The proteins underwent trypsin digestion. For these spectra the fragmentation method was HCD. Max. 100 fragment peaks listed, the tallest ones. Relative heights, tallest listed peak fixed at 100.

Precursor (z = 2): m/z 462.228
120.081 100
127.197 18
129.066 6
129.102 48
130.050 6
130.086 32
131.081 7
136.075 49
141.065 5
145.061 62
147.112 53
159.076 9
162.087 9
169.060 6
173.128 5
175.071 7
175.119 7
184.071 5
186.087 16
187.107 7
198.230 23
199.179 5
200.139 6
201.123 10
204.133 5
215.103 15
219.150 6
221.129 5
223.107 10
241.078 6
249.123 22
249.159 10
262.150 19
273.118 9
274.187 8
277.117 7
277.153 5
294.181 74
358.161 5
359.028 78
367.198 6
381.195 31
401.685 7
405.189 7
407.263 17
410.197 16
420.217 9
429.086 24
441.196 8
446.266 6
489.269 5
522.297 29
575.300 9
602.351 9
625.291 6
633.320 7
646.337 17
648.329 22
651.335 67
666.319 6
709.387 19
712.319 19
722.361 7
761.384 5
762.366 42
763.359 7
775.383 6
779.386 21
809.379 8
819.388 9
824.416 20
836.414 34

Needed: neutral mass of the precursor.
Evaluating 2 × (m/z − 1.00728) gives 922.441 Da.

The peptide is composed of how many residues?
8 amino acid residues.

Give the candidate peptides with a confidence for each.
SGQEDIFK
ID confidence: almost certain

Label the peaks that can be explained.
120.081 Imm-F | 129.102 y1-H2O | 130.086 y1-NH3 | 145.061 b2 | 147.112 y1 | 186.087 internal GQ | 273.118 b3 | 277.153 y2-NH3 | 294.181 y2 | 358.161 internal EDI | 381.195 y6-H2O++ | 407.263 y3 | 410.197 y7-NH3++ | 522.297 y4 | 633.320 y5-H2O | 651.335 y5 | 761.384 y6-H2O | 762.366 y6-NH3 | 779.386 y6 | 819.388 y7-NH3 | 836.414 y7

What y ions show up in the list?
y1, y2, y3, y4, y5, y6 and y7.